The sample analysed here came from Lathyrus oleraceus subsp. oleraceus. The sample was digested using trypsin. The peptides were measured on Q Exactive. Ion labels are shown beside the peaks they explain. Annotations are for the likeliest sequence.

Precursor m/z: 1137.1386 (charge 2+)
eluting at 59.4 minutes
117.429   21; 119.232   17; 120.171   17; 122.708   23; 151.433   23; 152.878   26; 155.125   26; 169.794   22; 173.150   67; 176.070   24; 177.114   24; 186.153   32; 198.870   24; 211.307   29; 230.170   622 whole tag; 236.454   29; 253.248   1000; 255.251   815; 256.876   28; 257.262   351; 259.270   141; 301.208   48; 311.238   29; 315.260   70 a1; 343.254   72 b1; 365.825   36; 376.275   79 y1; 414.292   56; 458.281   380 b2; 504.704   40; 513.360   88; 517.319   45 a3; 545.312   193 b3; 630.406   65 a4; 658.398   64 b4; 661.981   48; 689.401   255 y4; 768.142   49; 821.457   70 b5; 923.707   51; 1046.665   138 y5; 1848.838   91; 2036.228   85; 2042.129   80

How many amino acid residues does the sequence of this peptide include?
Peptide length = 14 residues.

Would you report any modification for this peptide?
The answer is yes: a TMT 6/10/11-plex tag on the N-terminus, a TMT 6/10/11-plex tag on K10 and a TMT 6/10/11-plex tag on K14.

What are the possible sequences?
(tmt)-LDSIYGSFDK(tmt)PSEK(tmt) [99%]